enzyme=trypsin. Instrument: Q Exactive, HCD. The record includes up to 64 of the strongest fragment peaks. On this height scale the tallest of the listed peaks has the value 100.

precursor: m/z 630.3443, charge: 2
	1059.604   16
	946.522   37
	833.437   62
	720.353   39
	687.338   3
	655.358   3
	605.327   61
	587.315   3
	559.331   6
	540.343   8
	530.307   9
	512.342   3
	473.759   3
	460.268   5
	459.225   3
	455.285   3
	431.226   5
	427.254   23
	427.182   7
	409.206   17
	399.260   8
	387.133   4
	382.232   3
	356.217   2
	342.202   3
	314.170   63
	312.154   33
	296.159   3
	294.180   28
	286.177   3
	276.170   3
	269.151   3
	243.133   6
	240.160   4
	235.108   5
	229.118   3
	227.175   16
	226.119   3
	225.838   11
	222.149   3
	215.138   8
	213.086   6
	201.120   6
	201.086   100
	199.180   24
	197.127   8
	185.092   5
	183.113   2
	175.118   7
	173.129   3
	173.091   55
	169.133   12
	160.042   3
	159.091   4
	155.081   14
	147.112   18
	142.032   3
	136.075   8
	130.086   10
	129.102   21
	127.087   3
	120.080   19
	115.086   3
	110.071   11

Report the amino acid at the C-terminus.
Lysine, symbol K.

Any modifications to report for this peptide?
Nope.

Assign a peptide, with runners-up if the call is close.
- AELLLDPVDFK [0.99]

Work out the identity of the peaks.
120.080 is imm F; 129.102 is y1-H2O; 130.086 is y1-NH3; 147.112 is y1; 169.133 is internal PV-CO; 173.091 is a2; 185.092 is internal DP-CO; 197.127 is internal PV; 199.180 is internal LL-CO; 201.086 is b2; 213.086 is internal DP; 215.138 is internal EL-CO; 227.175 is internal LL; 229.118 is internal LD; 243.133 is internal EL; 276.170 is y2-H2O; 286.177 is a3; 294.180 is y2; 296.159 is b3-H2O; 312.154 is internal DPV; 314.170 is b3; 342.202 is internal LLD; 356.217 is internal ELL; 399.260 is a4; 409.206 is y3; 427.182 is internal DPVD; 427.254 is b4; 455.285 is internal LLLD; 459.225 is internal PVDF; 473.759 is y8++; 530.307 is y9++; 587.315 is y5-H2O; 605.327 is y5; 655.358 is b6; 720.353 is y6; 833.437 is y7; 946.522 is y8; 1059.604 is y9